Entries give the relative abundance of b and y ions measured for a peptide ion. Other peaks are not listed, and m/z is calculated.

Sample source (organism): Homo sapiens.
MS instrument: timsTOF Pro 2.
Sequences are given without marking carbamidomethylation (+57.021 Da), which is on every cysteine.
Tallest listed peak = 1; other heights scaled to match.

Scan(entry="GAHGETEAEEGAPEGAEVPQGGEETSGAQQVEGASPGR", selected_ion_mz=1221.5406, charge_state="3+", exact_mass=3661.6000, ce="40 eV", peak_list=[
    (1139.460,1.00,"b12"),
    (1156.571,0.98,"y12"),
    (772.395,0.69,"y8"),
    (1159.986,0.61,"b24++"),
    (1085.504,0.54,"y22++"),
    (1391.132,0.49,"y29++"),
    (1236.513,0.46,"b13"),
    (1624.198,0.46,"b34++"),
    (753.316,0.44,"b8"),
    (1622.656,0.39,"b17"),
    (673.326,0.37,"y7"),
    (882.359,0.37,"b9"),
    (973.922,0.17,"b20++")
])

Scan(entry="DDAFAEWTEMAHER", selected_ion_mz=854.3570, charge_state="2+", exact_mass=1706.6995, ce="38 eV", peak_list=[
    (649.246,1.00,"b6"),
    (772.341,0.65,"y6"),
    (520.204,0.64,"b5"),
    (302.098,0.49,"b3"),
    (873.388,0.49,"y7"),
    (1059.468,0.48,"y8"),
    (449.167,0.46,"b4"),
    (512.258,0.42,"y4"),
    (643.298,0.40,"y5"),
    (1188.510,0.31,"y9"),
    (1259.547,0.26,"y10"),
    (835.326,0.23,"b7"),
    (1533.595,0.22,"b13"),
    (441.220,0.17,"y3"),
    (231.061,0.17,"b2"),
    (304.162,0.17,"y2"),
    (1196.456,0.14,"b10"),
    (1267.494,0.12,"b11"),
    (1404.552,0.11,"b12"),
    (936.373,0.09,"b8"),
    (1406.616,0.07,"y11"),
    (1065.416,0.07,"b9")
])

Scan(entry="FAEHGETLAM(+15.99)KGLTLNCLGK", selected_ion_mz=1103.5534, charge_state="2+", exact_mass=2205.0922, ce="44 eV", peak_list=[
    (1103.483,1.00,"b10"),
    (1103.624,0.83,"y10"),
    (956.447,0.70,"b9"),
    (805.424,0.58,"y7"),
    (591.292,0.42,"y5"),
    (772.326,0.32,"b7"),
    (477.249,0.27,"y4"),
    (704.376,0.11,"y6")
])

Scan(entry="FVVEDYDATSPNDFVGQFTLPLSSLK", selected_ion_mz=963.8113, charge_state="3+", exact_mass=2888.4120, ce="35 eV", peak_list=[
    (595.843,1.00,"y11++"),
    (776.424,0.52,"y14++"),
    (858.529,0.46,"y8"),
    (346.213,0.44,"b3"),
    (976.012,0.42,"y18++"),
    (644.398,0.37,"y6"),
    (347.229,0.35,"y3"),
    (645.377,0.33,"y12++"),
    (1069.044,0.33,"y20++"),
    (1190.678,0.32,"y11"),
    (1150.576,0.30,"y21++"),
    (868.372,0.27,"b7"),
    (757.482,0.24,"y7"),
    (1005.598,0.18,"y9"),
    (1040.457,0.16,"b9"),
    (1699.749,0.16,"b15"),
    (925.488,0.15,"y17++"),
    (1127.489,0.15,"b10"),
    (753.345,0.14,"b6"),
    (939.409,0.13,"b8"),
    (881.972,0.13,"y16++"),
    (1208.089,0.06,"y22++")
])

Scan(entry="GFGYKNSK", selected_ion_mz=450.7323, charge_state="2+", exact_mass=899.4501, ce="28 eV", peak_list=[
    (696.367,1.00,"y6"),
    (476.283,0.57,"y4"),
    (262.119,0.20,"b3"),
    (639.346,0.20,"y5"),
    (348.188,0.16,"y3"),
    (553.277,0.14,"b5"),
    (667.320,0.14,"b6"),
    (843.436,0.13,"y7"),
    (425.182,0.11,"b4"),
    (754.352,0.09,"b7")
])

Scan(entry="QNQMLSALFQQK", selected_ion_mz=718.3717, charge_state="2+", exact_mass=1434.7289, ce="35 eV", peak_list=[
    (821.452,1.00,"y7"),
    (734.420,0.95,"y6"),
    (663.382,0.71,"y5"),
    (502.208,0.70,"b4"),
    (886.445,0.69,"b8"),
    (403.230,0.67,"y3"),
    (934.536,0.66,"y8"),
    (550.298,0.62,"y4")
])

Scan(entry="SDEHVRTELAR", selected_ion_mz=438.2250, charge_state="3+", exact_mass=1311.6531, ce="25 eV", peak_list=[
    (613.318,1.00,"y10++"),
    (555.804,0.48,"y9++"),
    (491.283,0.44,"y8++"),
    (589.330,0.37,"y5"),
    (422.754,0.35,"y7++"),
    (488.283,0.24,"y4"),
    (477.717,0.16,"b8++"),
    (362.672,0.15,"b6++"),
    (568.236,0.12,"b5"),
    (569.778,0.11,"b10++"),
    (373.219,0.11,"y6++"),
    (359.240,0.10,"y3"),
    (332.109,0.10,"b3"),
    (534.259,0.09,"b9++"),
    (469.168,0.09,"b4"),
    (203.066,0.08,"b2"),
    (413.196,0.07,"b7++")
])

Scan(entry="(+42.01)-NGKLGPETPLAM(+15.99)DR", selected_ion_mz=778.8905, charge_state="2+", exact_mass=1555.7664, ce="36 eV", peak_list=[
    (1102.520,1.00,"y10"),
    (718.355,0.68,"y6"),
    (1215.604,0.48,"y11"),
    (512.283,0.42,"b5"),
    (455.261,0.41,"b4"),
    (1045.498,0.38,"y9"),
    (342.177,0.11,"b3")
])

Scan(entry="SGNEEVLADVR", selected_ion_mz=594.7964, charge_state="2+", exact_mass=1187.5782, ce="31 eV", peak_list=[
    (573.336,1.00,"y5"),
    (517.189,0.80,"b5"),
    (460.251,0.71,"y4"),
    (672.404,0.71,"y6"),
    (259.104,0.44,"b3"),
    (930.489,0.39,"y8"),
    (616.257,0.31,"b6"),
    (801.446,0.27,"y7"),
    (274.187,0.23,"y2"),
    (915.405,0.23,"b9"),
    (1014.474,0.22,"b10"),
    (388.146,0.22,"b4"),
    (389.214,0.13,"y3"),
    (1044.532,0.09,"y9"),
    (729.341,0.04,"b7"),
    (800.378,0.04,"b8")
])

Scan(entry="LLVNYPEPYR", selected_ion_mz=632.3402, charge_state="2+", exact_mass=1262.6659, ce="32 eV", peak_list=[
    (661.330,1.00,"y5"),
    (938.437,0.49,"y7"),
    (1037.505,0.25,"y8"),
    (603.350,0.23,"b5"),
    (227.175,0.21,"b2"),
    (824.394,0.21,"y6"),
    (435.235,0.19,"y3"),
    (440.287,0.13,"b4"),
    (326.244,0.08,"b3"),
    (926.498,0.08,"b8"),
    (1150.589,0.04,"y9"),
    (829.445,0.04,"b7"),
    (564.278,0.02,"y4")
])